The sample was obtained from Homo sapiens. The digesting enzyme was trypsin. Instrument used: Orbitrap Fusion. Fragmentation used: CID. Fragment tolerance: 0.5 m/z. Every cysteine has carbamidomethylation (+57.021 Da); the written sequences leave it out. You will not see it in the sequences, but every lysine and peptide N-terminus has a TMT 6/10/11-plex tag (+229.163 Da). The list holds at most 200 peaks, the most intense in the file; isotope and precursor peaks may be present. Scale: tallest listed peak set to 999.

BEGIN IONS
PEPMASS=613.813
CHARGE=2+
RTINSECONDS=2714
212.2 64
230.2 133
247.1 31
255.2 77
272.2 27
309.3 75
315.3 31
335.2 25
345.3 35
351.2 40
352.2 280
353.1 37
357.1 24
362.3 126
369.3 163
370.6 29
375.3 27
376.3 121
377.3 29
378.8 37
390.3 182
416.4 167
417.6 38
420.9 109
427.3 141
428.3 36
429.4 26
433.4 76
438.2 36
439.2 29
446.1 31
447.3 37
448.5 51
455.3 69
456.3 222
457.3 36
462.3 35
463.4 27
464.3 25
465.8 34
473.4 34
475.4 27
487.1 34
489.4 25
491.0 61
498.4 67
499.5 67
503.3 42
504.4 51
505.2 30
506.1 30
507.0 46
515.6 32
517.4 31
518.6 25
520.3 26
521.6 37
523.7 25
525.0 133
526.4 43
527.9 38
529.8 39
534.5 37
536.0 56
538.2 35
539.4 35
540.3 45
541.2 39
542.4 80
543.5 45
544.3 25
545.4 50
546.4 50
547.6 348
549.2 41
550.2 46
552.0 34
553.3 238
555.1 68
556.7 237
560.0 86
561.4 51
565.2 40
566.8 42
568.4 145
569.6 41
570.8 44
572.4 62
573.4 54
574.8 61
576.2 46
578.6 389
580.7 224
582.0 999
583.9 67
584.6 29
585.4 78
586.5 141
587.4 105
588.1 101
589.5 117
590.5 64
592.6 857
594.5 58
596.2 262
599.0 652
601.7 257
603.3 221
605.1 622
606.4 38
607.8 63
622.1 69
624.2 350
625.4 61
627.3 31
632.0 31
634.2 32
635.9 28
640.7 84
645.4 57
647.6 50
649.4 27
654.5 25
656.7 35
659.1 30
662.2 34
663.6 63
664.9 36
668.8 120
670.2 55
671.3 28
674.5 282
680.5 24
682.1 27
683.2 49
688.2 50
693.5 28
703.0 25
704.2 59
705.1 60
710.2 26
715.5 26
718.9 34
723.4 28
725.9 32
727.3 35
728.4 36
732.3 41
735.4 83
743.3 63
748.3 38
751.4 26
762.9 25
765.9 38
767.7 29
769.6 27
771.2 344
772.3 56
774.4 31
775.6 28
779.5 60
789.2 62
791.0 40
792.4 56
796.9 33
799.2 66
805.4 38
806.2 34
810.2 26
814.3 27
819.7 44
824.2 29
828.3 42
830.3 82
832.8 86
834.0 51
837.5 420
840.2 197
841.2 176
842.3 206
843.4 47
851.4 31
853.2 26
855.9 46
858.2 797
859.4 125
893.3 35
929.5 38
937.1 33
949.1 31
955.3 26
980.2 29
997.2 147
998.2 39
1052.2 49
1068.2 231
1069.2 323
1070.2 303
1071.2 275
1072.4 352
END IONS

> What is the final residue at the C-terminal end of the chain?
Arginine, R.

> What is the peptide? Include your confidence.
CYAFSPPR
Confidence in the match: very strong, 99%
Lower-ranked matches: none close

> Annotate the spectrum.
y(2) at 272.2, y(3) at 369.3, y(4) at 456.3, y(5) at 603.3, y(6) at 674.5, y(7) at 837.5, b(1) at 390.3, b(2) at 553.3, b(3) at 624.2, b(4) at 771.2, b(5) at 858.2, y(3)-NH3 at 352.2, a(1) at 362.3, a(3) at 596.2, p-H2O²⁺ at 605.1, y(3)-NH3 iso1 at 353.1, y(4) iso1 at 457.3, b(3) iso1 at 625.4, b(4) iso1 at 772.3, b(5) iso1 at 859.4

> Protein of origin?
Diacylglycerol lipase-beta (DAGLB, Q8NCG7), residues 465 to 472.

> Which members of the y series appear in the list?
y2, y3, y4, y5, y6 and y7.

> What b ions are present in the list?
b1, b2, b3, b4 and b5.